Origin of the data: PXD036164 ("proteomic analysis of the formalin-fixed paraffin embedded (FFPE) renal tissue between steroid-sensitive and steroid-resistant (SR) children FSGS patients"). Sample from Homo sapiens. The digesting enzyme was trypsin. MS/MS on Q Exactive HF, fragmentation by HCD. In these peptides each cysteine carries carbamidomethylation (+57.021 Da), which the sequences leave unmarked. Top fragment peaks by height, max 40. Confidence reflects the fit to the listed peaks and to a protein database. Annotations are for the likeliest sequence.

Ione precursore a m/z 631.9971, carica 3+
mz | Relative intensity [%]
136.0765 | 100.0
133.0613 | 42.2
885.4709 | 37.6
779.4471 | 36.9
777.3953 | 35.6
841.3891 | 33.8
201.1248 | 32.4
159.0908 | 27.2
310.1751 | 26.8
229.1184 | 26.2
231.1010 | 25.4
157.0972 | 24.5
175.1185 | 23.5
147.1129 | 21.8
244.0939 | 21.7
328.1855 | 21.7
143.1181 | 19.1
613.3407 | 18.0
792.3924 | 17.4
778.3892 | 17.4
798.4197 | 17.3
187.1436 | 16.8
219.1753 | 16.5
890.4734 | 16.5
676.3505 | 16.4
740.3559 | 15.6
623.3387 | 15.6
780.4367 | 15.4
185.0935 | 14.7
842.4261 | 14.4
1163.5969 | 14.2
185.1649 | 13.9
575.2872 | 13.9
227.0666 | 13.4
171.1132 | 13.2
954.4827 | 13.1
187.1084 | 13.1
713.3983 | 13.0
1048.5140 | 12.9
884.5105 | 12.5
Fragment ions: 175.1185 -> y1+ +R, 740.3559 -> y6+, 841.3891 -> y7+ +T, 954.4827 -> y8+ +L, 157.0972 -> b2+ +GV, 777.3953 -> y7-CH4SO+, 890.4734 -> y8-CH4SO+, 159.0908 -> Imm-W
Sequences that fit:
#1 GVNPSLVSWLTTM[Oxidation]M[Oxidation]GLR	strong
Chemical formula: C82H136N22O25S2; Backbone bonds with an ion: 5 of 16; Protein match: Large proline-rich protein BAG6 (BAG6, P46379); Protein positions: 905-921; Protein's organism: Homo sapiens